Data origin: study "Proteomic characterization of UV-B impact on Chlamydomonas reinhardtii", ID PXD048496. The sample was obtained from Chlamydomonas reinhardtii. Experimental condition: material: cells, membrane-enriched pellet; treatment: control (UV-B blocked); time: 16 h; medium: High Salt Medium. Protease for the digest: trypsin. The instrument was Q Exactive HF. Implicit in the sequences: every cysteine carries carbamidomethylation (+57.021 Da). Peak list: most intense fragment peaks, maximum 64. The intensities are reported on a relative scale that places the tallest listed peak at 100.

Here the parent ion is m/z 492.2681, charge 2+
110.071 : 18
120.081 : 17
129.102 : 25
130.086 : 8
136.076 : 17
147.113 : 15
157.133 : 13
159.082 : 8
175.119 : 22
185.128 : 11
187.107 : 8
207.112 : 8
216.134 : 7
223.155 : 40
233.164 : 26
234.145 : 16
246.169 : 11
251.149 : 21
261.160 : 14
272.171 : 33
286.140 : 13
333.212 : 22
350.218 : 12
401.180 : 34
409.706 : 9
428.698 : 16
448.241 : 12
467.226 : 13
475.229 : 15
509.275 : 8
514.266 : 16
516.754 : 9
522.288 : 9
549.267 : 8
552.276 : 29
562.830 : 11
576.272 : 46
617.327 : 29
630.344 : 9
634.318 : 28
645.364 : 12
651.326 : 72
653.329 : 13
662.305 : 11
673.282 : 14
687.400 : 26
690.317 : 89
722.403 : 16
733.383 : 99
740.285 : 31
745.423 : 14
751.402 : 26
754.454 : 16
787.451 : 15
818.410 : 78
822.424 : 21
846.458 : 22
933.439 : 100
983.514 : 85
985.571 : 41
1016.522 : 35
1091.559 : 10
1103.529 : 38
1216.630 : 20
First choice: HIVWDVSK 99%
Modifications: none; Elemental formula: C46H70N12O12; Theoretical neutral mass: 982.5236 Da; Mass error: -2.0 ppm; Intensity explained: 28%; Source protein: Uncharacterized protein (CHLRE_01g020350v5, A8HPU2); Position in protein: 159-166; Species: Chlamydomonas reinhardtii
Ions assigned:
ion	m/z
y1	147.113
y2	234.145
y3	333.212
y4	448.241
y5	634.318
y6	733.383
b2	251.149
b3	350.218
b5	651.326
y1-H2O	129.102
y1-NH3	130.086
y2-H2O	216.134
a2	223.155
VWD internal	401.180
IVWD internal	514.266
imm H	110.071
Probable co-eluting peptide: IFLAVDKNTGENR [z=3] - y1 175.119, b2 261.160, y5 576.272, y6 690.317, y7 818.410, y8 933.439, y11 1216.630